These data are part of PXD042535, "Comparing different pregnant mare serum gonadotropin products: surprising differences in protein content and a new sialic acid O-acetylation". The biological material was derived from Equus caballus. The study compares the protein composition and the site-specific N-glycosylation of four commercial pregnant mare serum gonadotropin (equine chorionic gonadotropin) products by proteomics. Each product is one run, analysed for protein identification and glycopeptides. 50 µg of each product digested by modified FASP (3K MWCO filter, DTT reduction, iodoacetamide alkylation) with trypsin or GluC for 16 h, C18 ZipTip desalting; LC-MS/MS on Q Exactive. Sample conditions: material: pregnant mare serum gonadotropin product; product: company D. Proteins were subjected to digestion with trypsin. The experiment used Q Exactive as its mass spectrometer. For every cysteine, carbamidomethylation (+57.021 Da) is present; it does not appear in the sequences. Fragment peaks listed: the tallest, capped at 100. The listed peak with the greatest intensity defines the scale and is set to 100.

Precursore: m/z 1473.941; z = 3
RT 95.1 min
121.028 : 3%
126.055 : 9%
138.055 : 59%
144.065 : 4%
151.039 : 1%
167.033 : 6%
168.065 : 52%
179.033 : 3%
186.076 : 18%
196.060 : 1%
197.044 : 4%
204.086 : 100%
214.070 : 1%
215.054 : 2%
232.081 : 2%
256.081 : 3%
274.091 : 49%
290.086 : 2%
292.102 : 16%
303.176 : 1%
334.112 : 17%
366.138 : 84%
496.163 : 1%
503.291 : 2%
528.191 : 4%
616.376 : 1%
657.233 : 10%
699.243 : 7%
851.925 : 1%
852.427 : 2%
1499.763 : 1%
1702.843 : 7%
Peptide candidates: {"CVYNFSILTVQR with an N-glycan of about 2920 Da, composition not settled": "90%"}
Peak assignments:
- 204.086: HexNAc
- 366.138: HexHexNAc
- 138.055: HexNAc fragment
- 168.065: HexNAc-2H2O
- 274.091: NeuAc-H2O
- 186.076: HexNAc-H2O
- 292.102: NeuAc
- 657.233: HexHexNAcNeuAc
- 1702.843: Y1
- 144.065: HexNAc fragment
- 528.191: Hex2HexNAc
- 852.427: Y1++ isotope
- 503.291: y4
- 616.376: y5
- 303.176: y2
- 1499.763: Y0
- 851.925: Y1++